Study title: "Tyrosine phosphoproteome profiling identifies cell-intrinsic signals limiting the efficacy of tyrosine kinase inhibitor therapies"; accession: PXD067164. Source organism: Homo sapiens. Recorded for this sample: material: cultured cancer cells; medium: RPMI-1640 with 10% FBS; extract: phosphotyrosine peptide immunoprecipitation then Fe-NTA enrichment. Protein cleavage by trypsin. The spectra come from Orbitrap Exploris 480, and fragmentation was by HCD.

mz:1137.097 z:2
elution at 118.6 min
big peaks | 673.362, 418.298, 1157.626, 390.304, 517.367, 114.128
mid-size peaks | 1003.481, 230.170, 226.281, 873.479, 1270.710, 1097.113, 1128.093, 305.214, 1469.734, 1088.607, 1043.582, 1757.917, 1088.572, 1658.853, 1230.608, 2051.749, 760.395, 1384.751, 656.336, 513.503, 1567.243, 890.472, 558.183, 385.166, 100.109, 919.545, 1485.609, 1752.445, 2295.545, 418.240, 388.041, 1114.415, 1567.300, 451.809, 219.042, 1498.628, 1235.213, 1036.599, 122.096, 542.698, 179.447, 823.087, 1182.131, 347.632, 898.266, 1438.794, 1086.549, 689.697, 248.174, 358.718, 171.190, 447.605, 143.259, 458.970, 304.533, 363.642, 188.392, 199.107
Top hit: [+304.2071]-LVY[+79.9663]ENINGLSIPSASGVR - 99%
Modifications: a TMTpro tag on the N-terminus and phosphorylation on Y3
Share of listed intensity explained: 44%
Bond coverage: 10 of 17
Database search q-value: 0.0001
Protein: Fibroblast growth factor receptor substrate 2 (FRS2, Q8WU20)
Protein's organism: Homo sapiens
Precursor neutral mass: 2272.179 Da
Residues the ladder does not order: G8-L9, S10-I11, P12-A14, S15-R18
Annotated peaks:
673.362  y7
418.298  b1
1157.626  y12
390.304  a1
517.367  b2
1003.481  b5
873.479  y9
1270.710  y13
1128.093  parent-H2O^2+
305.214  intact tag
1469.734  b10-H2O
1043.582  y11
1230.608  b7
760.395  b3
1384.751  y14
656.336  y7-NH3
418.240  y4